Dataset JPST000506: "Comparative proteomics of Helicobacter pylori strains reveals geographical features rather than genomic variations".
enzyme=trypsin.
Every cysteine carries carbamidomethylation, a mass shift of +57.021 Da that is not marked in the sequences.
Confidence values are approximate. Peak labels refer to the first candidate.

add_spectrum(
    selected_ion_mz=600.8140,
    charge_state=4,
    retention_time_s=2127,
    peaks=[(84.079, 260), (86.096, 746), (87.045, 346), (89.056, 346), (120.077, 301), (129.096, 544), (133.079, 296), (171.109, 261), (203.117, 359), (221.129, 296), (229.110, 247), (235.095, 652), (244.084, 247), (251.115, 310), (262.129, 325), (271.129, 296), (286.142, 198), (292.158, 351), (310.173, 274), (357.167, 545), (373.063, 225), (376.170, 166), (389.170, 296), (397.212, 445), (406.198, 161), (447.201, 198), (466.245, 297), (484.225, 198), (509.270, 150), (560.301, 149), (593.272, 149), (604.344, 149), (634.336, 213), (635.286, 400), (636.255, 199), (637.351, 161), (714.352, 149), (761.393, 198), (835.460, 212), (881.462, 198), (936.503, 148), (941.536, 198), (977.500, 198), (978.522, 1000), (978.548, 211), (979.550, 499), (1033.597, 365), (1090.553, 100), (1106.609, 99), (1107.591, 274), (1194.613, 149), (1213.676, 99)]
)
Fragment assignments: 84.08 (immonium K-17) | 86.10 (immonium L/I) | 120.08 (immonium F) | 251.12 (a2) | 310.17 (y2) | 397.21 (y3) | 635.29 (b5) | 761.39 (y14-18^2) | 881.46 (y8) | 978.52 (y9) | 1106.61 (y10)
Assignment: FMIQDLLGNVYKPLGNLSSYK (confidence 90%)
Formula: C111H174N26O31S
Mass error: -12.1 ppm
Share of listed intensity explained: 28%
Backbone bonds with an ion: 6 of 20
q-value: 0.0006
Stretches of unproven order: F1-D5, L6-Y11, L14-S18, Y20-K21